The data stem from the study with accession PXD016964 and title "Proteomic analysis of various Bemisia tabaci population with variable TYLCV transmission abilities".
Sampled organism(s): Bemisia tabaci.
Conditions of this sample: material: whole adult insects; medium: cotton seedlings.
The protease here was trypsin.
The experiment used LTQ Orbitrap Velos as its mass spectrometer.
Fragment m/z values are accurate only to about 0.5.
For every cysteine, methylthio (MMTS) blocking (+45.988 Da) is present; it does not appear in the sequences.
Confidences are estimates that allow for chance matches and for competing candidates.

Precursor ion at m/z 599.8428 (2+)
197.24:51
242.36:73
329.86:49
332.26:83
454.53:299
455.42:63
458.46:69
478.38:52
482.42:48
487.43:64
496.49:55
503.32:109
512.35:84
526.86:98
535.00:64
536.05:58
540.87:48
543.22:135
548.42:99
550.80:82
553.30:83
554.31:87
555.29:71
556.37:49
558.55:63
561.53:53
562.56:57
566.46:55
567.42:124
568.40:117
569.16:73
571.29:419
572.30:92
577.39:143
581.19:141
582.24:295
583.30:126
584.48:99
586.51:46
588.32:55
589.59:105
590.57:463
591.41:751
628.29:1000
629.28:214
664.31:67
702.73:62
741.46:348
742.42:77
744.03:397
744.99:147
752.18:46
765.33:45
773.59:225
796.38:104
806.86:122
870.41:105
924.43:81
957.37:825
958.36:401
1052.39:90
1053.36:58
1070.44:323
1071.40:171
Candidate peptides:
1. KISELPQQQK [firm]
Chemical formula: C52H91N15O17
Calculated monoisotopic mass: 1197.6717 Da
Precursor mass error: -0.6 ppm
Matched intensity: 48%
Bonds covered: 7 of 9
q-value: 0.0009
Organism: Bemisia tabaci
Neutral mass: 1197.671 Da
Fragment matches: [(526.86, "b9^2 or y9-H2O^2"), (553.30, "b5-H2O"), (554.31, "b5-NH3"), (571.29, "b5"), (572.30, "b5 M+1"), (590.57, "p-H2O^2"), (628.29, "y5"), (629.28, "y5 M+1"), (741.46, "y6"), (742.42, "y6 M+1"), (796.38, "b7"), (870.41, "y7"), (924.43, "b8"), (957.37, "y8"), (958.36, "y8 M+1"), (1070.44, "y9"), (1071.40, "y9 M+1")]